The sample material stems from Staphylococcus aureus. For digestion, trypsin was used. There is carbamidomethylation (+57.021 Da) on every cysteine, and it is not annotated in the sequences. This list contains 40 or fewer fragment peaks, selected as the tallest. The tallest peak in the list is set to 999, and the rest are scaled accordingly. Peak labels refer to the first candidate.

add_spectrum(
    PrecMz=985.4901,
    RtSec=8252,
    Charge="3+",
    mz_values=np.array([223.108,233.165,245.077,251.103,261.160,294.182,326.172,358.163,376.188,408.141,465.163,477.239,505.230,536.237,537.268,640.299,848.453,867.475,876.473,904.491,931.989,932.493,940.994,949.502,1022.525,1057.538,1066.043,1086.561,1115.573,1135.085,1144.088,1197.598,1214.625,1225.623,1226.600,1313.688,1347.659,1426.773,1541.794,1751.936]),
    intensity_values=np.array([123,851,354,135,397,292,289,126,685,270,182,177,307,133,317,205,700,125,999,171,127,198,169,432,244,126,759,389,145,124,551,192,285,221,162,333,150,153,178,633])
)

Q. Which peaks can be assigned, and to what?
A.
294.182 → y2
537.268 → y4
848.453 → y7
949.502 → y8
1086.561 → y9
1214.625 → y10
1313.688 → y11
1426.773 → y12
1541.794 → y13
1751.936 → y15
876.473 → y15^2+
940.994 → y16^2+
1022.525 → y17^2+
1066.043 → y18^2+
1115.573 → y19^2+
1144.088 → y20^2+
1225.623 → y21^2+
1347.659 → y23^2+
261.160 → b2
376.188 → b3
505.230 → b4
1197.598 → y10-NH3
867.475 → y15-H2O^2+
931.989 → y16-H2O^2+
1057.538 → y18-NH3^2+
1135.085 → y20-H2O^2+
233.165 → a2
477.239 → a4
223.108 → int SY-CO
245.077 → int DE
251.103 → int SY
326.172 → int PID
358.163 → int LDE
408.141 → int DEY
465.163 → int DEYG
932.493 → y16-H2O^2+ isotope

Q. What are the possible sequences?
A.
1) FLDEYGVSYEPIDIVQHTPTINEFK: 99%

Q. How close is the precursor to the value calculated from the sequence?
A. Computed m/z 985.4868, giving +3.4 ppm error.

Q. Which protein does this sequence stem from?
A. Arsenate reductase (spxA_2, A0A0D1GJW4), residues 19 to 43 (not unique: other genes encoding it, 2).

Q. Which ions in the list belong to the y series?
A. y2, y4, y7, y8, y9, y10, y11, y12, y13, y15, y16, y17, y18, y19, y20, y21 and y23.

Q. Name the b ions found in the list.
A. b2, b3 and b4.